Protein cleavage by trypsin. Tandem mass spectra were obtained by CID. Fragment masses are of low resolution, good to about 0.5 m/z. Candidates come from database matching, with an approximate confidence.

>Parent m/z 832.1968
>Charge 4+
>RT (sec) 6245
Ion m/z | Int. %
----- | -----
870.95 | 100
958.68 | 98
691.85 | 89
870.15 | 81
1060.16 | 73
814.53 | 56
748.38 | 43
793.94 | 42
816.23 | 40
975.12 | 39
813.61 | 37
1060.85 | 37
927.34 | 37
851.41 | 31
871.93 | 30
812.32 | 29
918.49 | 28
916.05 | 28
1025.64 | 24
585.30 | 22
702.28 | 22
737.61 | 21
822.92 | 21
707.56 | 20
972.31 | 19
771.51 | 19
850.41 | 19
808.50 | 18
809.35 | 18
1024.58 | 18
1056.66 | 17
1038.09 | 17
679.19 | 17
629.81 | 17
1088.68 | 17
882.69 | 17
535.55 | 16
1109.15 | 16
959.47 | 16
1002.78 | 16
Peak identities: 691.85: y12^2+, 748.38: y13^2+ +L, 927.34: y16^2+ +IIM, 793.94: b14^2+, 850.41: b15^2+ +I, 916.05: b16^2+ +M, 1024.58: y9-NH3
Rank 1: ILLLPYVSSELNMIIMLPDEHVELSTVEK
Reliability: 90%
Mods: none | Precursor error: -0.6 ppm | Matched intensity: 21% | Bonds covered: 5 of 28 | Neutral mass: 3324.758 Da | Order not shown by the fragments: I1-M13, P18-K29